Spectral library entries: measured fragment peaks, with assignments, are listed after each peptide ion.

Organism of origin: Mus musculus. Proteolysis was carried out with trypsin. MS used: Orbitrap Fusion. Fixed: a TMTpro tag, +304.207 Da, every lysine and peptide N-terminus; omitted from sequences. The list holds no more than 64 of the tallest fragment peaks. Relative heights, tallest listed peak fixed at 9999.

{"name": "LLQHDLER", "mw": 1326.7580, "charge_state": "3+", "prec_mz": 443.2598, "mz_values": [110.0714,149.1050,149.1324,149.1369,149.1507,149.1555,149.1601,149.1645,149.1695,149.1741,149.1785,149.1892,149.1936,149.1983,149.2031,149.2076,149.2124,149.2172,149.2214,149.2306,149.2856,158.0925,175.0772,175.1192,181.0975,181.5437,187.3205,190.0535,194.4420,198.0881,201.1237,238.1473,249.0984,253.0936,289.1639,298.4240,304.2115,305.2153,335.1709,345.1549,359.5707,364.1256,390.3042,417.2463,418.2995,419.2568,430.2292,431.2335,440.1697,459.8058,531.3836,532.2737,549.3160,605.3295,632.3533,659.4404,669.3323,780.3657,797.3932,822.5162,910.4731,1047.9496,1060.8506,1218.9880], "intensity_values": [6215,846,979,979,787,1710,1934,2005,2930,1732,5856,4883,2080,3370,1957,1972,1581,1097,913,1105,799,862,860,6644,1017,5826,836,3191,838,1055,1552,868,931,1164,823,863,1365,3944,1446,951,819,1749,3519,3789,9999,925,1748,3466,872,875,4110,4436,2558,1323,5795,1467,3173,1521,1170,1014,997,867,1034,975], "ion": ["immonium H","","","","","","","","","","","","","","","","","","","","","y1-NH3+","","y1+","","","","","","","","","","","","","","whole tag","y5++","","","","a1+","y3+","b1+","","","","","","b2+","y4+","","","","b3+","y5+","y6-NH3+","y6+","","y7+","","",""]}
Match probability: 0.99

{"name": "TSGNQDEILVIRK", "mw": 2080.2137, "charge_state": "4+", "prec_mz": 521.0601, "mz_values": [119.1866,121.4329,136.1934,145.8424,149.7534,151.6119,168.6194,170.5751,177.8307,177.8489,181.5366,186.2618,190.9807,191.8454,193.2624,229.1411,266.6576,279.7344,305.2151,324.4299,387.0017,388.2524,406.2641,410.2910,416.7026,451.3210,466.8336,475.2854,493.2958,523.3757,532.3069,550.3180,578.8915,587.8977,645.4117,656.1062,664.3635,855.2856,924.8419,1017.6592,1135.6976,1417.9937,1491.6892,1597.5209], "intensity_values": [1585,1524,1858,2361,2093,1817,2309,1782,2475,2219,9257,2004,2092,2306,2111,3350,3606,2647,4120,2413,2578,2443,5898,4142,2533,3408,8169,4947,9999,8680,2694,7789,4117,3287,6992,2957,3548,2694,2941,2817,3095,2795,3133,2869], "ion": ["","","","","","","","","","","","","","","","","","","whole tag","","","","b1+","y4++","","y1+","y5++","b2-H2O+","b2+","y6++","b3-H2O+","b3+","y7-H2O++","y7++","y8++","","b4+","","","","","","",""]}
Match probability: 0.99

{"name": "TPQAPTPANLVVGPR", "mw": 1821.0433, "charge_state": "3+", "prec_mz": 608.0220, "mz_values": [115.0869,141.1028,149.1556,149.1601,149.1648,149.1698,149.1744,149.1791,149.1898,149.1943,149.1991,149.2039,149.2086,149.2134,149.2226,149.2316,169.0974,171.1131,181.0977,199.1083,209.0925,226.1192,233.0056,238.1640,255.1461,260.6751,266.0320,283.1410,297.1569,305.2150,312.1675,329.1948,362.2374,368.2305,378.2680,388.2525,396.2260,406.2637,411.2365,428.2637,461.7791,495.2966,520.3438,527.3329,603.3817,631.3755,640.4156,674.4185,702.4131,737.3653,753.1879,754.4593,768.7230,825.4966,905.5220,922.5497,958.3715,1023.6015,1028.2355,1033.5830,1102.6375,1120.6506,1191.6887,1473.5022], "intensity_values": [1016,831,681,682,897,1144,835,2658,1997,850,1389,840,676,540,435,445,895,1687,851,1224,400,1382,401,439,633,1157,431,1755,412,575,438,734,947,525,917,554,1049,9999,508,1878,787,499,1493,1496,1452,4504,1180,1553,2790,501,409,2240,420,2168,544,7206,413,655,418,959,902,3313,526,461], "ion": ["","int(AP-CO)","","","","","","","","","","","","","","","int(AP)","int(PT-CO)","int(PT-H2O)","int(PT)","","int(PQ)","","","y2-NH3+","","","int(PAN)","int(PQA)","whole tag","y3-NH3+","y3+","","","a1+","","int(PANL)","b1+","y4-NH3+","y4+","y9++","int(PANLV)","","y5+","a3+","b3+","y6+","a4+","b4+","","","y7+","","y8+","y9-NH3+","y9+","","y10+","","","y11-H2O+","y11+","y12+",""]}
Match probability: 0.99

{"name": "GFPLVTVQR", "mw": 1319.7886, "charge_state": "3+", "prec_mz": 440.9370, "mz_values": [116.0711,116.4259,117.2123,119.7317,120.0811,120.6111,135.9682,147.1305,150.0991,173.1290,175.1194,181.5352,183.1131,183.1498,186.9685,201.1238,201.3631,206.1192,208.5463,217.4400,257.5067,262.9608,267.7502,268.1417,269.1251,282.1826,286.1520,303.1784,305.2155,345.0280,362.2372,370.2854,402.2475,436.9089,442.5660,459.2706,464.7478,481.3111,486.2699,503.2954,508.3045,509.3062,602.3640,691.4491,715.4485,719.4428,1310.8900], "intensity_values": [189,181,167,238,693,173,190,223,209,951,1488,828,438,540,244,337,267,260,269,284,224,232,262,567,446,378,1211,646,301,252,4052,266,738,255,259,538,330,2739,281,3298,461,9999,2663,508,730,947,321], "ion": ["","","","","immonium F","","","","","int(VT-CO)","y1+","","int(VT-H2O)","","","int(VT)","","","","","","","","","","","y2-NH3+","y2+","whole tag","","b1+","","y3+","","","","","a2+","y4-NH3+","y4+","","b2+","y5+","a4+","y6+","b4+",""]}
Match probability: 0.99

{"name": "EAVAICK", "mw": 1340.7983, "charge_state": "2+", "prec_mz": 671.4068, "mz_values": [113.3767,122.3993,122.8370,123.7244,124.2288,124.7170,141.5816,168.2529,175.1197,178.1673,181.5450,197.8594,205.0718,214.7685,225.1555,230.1532,230.1705,232.1776,252.5254,272.2381,299.0169,305.2156,311.2457,337.7098,406.2629,434.2581,442.5698,451.3222,498.6461,505.2960,520.7551,554.3306,576.3701,604.3642,646.3543,667.4152,675.4019,678.5256,725.2972,738.4521,745.9066,747.6151,788.4872,890.0532,908.5584,1032.3278,1118.7902,1181.6809,1182.6738,1184.6852,1185.6075,1187.6880], "intensity_values": [723,854,1011,740,814,737,880,989,1474,1050,2878,1000,1121,1067,1066,1141,2485,2344,1097,1135,1280,3477,1168,1198,1513,6306,1299,3051,1244,8792,1210,5882,2489,8667,4202,3814,9999,1176,1113,5272,1281,1246,3975,1228,2249,1331,1249,2467,5951,3414,1344,1958], "ion": ["","","","","","","","","","","","","","","","","","","","","","whole tag","","","a1+","b1+","","y1+","","b2+","","y2+","a3+","b3+","","y3+","b4+","","","y4+","","","b5+","","y6+","","","","","","",""]}
Match probability: 0.99

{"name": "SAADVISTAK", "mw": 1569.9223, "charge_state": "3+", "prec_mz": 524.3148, "mz_values": [143.4669,148.0330,151.0923,151.8308,167.1378,183.1031,217.4592,236.3861,305.2164,312.6405,451.3216,463.2855,467.1388,476.8830,522.3593,534.3240,610.4700,623.4076,649.3496,649.3856,710.4396,734.6395,748.4185,799.5612,917.9194,1521.1190,1568.9719,1570.4170,1576.9677], "intensity_values": [433,454,484,420,449,501,635,596,756,583,2822,1228,619,608,2340,882,633,912,9999,891,1100,695,4233,543,620,745,648,638,587], "ion": ["","","","","","","","","whole tag","","y1+","b2+","","","y2+","b3+","","y3+","b4+","","y4+","","b5+","","","","","",""]}
Match probability: 0.99